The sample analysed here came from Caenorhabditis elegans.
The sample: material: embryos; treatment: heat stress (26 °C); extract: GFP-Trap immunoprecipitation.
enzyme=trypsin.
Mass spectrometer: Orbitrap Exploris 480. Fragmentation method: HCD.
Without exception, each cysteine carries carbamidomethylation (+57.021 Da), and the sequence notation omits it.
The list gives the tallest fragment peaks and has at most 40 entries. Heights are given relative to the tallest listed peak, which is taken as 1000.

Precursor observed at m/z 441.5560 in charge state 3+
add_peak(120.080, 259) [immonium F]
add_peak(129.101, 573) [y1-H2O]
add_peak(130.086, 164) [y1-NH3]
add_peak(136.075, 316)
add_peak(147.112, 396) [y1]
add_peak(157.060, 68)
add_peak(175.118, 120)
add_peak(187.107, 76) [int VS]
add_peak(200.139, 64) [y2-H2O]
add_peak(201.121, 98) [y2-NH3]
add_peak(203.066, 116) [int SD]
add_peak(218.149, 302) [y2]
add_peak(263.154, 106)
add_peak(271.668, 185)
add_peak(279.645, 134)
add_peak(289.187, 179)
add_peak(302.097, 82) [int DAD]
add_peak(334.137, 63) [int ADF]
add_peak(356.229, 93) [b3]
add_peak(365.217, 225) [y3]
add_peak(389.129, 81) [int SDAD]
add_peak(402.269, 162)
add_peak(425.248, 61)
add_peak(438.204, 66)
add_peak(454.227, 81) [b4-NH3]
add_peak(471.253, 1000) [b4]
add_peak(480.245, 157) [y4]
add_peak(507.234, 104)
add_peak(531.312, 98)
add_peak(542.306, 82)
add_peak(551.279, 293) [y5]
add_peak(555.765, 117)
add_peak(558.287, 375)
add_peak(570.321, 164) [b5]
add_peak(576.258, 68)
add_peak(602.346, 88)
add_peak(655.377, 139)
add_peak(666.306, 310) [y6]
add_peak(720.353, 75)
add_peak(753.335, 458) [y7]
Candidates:
1. KLNDVSDADFAK	99%
Calculated mass: 1321.6514 Da
Precursor error: -3.9 ppm
Share of listed intensity explained: 67%
Bond coverage: 9 of 11
Protein: Ubiquitin carboxyl-terminal hydrolase 7 (math-33, Q7JKC3)
Location: 1062-1073
Protein's organism: Caenorhabditis elegans
Order not fixed by the main ion series: K1-N3